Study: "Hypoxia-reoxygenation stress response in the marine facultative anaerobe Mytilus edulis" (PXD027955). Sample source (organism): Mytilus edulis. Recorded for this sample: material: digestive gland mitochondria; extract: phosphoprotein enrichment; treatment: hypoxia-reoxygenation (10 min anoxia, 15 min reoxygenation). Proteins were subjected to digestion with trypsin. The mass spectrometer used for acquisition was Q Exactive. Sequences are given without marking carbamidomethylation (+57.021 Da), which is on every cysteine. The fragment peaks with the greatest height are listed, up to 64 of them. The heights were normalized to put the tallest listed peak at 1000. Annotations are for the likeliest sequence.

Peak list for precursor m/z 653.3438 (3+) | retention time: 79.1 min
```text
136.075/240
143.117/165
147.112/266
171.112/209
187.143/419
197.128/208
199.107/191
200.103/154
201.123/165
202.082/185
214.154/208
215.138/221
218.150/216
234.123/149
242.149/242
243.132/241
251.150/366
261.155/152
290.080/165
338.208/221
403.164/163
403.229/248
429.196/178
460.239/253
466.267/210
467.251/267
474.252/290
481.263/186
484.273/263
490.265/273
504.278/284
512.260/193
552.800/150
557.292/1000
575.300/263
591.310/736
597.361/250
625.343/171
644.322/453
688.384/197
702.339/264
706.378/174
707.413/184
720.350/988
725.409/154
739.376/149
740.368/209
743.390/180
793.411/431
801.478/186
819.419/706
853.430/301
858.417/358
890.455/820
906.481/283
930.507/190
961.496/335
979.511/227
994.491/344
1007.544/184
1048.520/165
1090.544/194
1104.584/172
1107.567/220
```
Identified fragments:
ion	m/z
y1 +K	147.112
y2 +A	218.150
y4 +GQ	403.229
y5 +T	504.278
y6 +S	591.310
y7 +E	720.350
y8 +V	819.419
y9 +A	890.455
y10 +A	961.496
y11 +S	1048.520
b2 +QL	242.149
b4 +LE	484.273
b5 +L	597.361
b6 +Q	725.409
y2-NH3	201.123
y7-H2O	702.339
y18-H2O++	906.481
b3-NH3	338.208
b4-H2O	466.267
b4-NH3	467.251
b6-H2O	707.413
b9-H2O	979.511
a2	214.154
internal AV-CO	143.117
internal AV	171.112
internal QA	200.103
internal NS	202.082
internal LE-CO	215.138
internal LE	243.132
Potential peptides: {"QLLELQANSAAVESTGQAK": "near certain, 99%"}
Chemical formula: C82H140N24O31
Calculated mass: 1957.0116 Da
Mass error: -1.1 ppm
Cleavages seen: 14 of 18
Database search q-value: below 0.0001
Measured neutral mass: 1957.010 Da
Probable second peptide in the scan: LHFNINNM[+15.9949]VDVSPPESK, charge 3, m/z 652.99; its peaks: b2 251.150, y4 460.239, b4 512.260, y5 557.292, b5 625.343, y6 644.322, y7 743.390, b7 853.430, y8 858.417